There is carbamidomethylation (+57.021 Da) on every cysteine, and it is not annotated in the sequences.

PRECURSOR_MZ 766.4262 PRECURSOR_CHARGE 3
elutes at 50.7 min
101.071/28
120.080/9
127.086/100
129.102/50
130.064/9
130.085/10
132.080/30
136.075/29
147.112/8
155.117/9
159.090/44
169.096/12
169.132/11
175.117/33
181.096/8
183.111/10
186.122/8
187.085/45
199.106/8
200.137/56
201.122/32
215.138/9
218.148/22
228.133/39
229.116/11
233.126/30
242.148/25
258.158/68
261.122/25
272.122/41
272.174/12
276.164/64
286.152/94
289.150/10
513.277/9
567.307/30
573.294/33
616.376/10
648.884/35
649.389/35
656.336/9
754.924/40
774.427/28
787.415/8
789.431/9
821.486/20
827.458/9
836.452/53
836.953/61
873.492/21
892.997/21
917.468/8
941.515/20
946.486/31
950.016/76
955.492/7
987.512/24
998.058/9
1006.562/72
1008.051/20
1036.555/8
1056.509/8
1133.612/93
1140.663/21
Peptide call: VWINIYPDRPLTKKPAETR
How sure: almost certain
Other contenders: none close
Formula: C106H169N29O28
Calculated mass: 2296.2692 Da
Intensity explained: 52%
Backbone bonds with an ion: 10 of 18
Protein's organism: Streptomyces coelicolor
Order not shown by the fragments: V1-W2, P7-D8, P10-K14, P15-E17
Annotated peaks:
y1 175.117
y2 276.164
y5 573.294
y10 1140.663
y11(2+) 648.884
y13(2+) 754.924
y14(2+) 836.452
y15(2+) 892.997
y16(2+) 950.016
y17(2+) 1006.562
b2 286.152
b4 513.277
a2 258.158
int(PA) 169.096
int(IN-CO) 200.137
int(LT) 215.138
int(IN) 228.133
int(YP-CO) 233.126
int(YP) 261.122
imm. Y 136.075
imm. W 159.090
y11(2+) isotope 649.389
y14(2+) isotope 836.953

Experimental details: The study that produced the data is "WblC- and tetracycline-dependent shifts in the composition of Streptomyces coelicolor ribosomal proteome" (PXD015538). Organism of origin: Streptomyces coelicolor A3(2). Sample conditions: strain: A3(2); material: 70S ribosome fraction; genotype: wild type; treatment: untreated. Digested with trypsin. Precursors were fragmented using HCD; instrument: Q Exactive.